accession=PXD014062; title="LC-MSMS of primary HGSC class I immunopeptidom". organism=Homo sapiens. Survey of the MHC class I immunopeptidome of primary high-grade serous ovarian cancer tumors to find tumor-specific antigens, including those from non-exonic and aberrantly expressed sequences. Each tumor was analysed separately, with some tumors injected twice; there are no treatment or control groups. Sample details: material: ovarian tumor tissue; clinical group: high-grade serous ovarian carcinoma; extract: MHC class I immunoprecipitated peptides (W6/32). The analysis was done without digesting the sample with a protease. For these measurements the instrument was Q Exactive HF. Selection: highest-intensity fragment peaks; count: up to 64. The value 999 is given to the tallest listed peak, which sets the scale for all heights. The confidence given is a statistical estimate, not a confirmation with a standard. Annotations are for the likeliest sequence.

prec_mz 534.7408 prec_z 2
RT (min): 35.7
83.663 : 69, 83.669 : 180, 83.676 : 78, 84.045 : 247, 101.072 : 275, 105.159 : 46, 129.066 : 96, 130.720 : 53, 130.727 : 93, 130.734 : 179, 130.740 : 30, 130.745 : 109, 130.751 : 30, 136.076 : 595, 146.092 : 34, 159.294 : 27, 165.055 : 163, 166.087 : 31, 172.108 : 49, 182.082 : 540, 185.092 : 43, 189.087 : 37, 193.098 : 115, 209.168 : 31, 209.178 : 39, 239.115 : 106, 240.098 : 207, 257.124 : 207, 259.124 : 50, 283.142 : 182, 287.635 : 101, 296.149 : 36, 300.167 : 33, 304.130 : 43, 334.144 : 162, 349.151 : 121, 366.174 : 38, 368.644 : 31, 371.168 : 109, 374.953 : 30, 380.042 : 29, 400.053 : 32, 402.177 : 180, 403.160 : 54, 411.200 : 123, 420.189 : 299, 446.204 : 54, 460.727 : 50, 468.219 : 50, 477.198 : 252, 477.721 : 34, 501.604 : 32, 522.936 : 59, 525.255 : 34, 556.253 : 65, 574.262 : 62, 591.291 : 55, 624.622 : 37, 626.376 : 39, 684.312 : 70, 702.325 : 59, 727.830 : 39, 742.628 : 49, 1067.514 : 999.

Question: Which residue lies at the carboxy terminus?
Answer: Tyrosine, symbol Y.

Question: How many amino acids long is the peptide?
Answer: Its length is 9 residues.

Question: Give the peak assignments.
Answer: y1 +Y = 182.082 | b2 +QQ = 257.124 | b3 +Y = 420.189 | b5 +PG = 574.262 | b6 +Q = 702.325 | y3-H2O = 349.151 | b2-H2O = 239.115 | b2-NH3 = 240.098 | b3-H2O = 402.177 | b3-NH3 = 403.160 | b5-H2O = 556.253 | b6-H2O = 684.312 | a1 = 101.072 | int. PGQ = 283.142 | int. GQQG = 371.168 | int. PGQQ = 411.200 | int. QYPG = 446.204 | int. PGQQG = 468.219 | Imm-Q-NH3 = 84.045 | Imm-Y = 136.076

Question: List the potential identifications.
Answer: QQYPGQQGY
Conf.: 99%

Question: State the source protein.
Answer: Protein SSXT (SS18, Q15532), residues 350 to 358.

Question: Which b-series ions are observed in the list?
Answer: b2, b3, b5 and b6.

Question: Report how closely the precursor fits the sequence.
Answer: Expected m/z 534.7409; deviation -0.2 ppm.

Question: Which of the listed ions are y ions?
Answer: y1.